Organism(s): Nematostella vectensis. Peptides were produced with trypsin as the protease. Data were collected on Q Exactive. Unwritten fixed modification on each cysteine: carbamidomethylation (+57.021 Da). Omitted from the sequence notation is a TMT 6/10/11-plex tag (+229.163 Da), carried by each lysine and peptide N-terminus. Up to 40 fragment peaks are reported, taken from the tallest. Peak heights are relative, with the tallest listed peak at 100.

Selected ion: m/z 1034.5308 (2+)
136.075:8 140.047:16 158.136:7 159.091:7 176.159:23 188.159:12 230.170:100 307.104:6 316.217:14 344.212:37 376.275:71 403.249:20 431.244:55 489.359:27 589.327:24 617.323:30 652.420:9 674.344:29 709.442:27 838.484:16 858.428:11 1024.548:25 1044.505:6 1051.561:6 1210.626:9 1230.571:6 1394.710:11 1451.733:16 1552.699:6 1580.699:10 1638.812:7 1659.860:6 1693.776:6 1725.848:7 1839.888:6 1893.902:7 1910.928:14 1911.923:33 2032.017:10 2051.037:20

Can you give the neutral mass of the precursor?
With 1.00728 as the proton mass, (m/z − 1.00728) × 2 = 2067.047 Da.

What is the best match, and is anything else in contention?
NSWGPSWGEEGYIK (99%)

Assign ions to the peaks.
Y immonium (136.075); W immonium (159.091); tag ion (230.170); a1 (316.217); b1 (344.212); y1 (376.275); a2 (403.249); b2 (431.244); y2 (489.359); a3 (589.327); b3 (617.323); y3 (652.420); b4 (674.344); y4 (709.442); y5 (838.484); b6 (858.428); y7 (1024.548); b7 (1044.505); y8 (1210.626); b9 (1230.571); y10 (1394.710); y11 (1451.733)

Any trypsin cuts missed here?
Zero.

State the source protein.
Cathepsin L (NEMVEDRAFT_v1g181181, A7RRL9), residues 298 to 311.

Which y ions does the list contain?
y1, y2, y3, y4, y5, y7, y8, y10 and y11.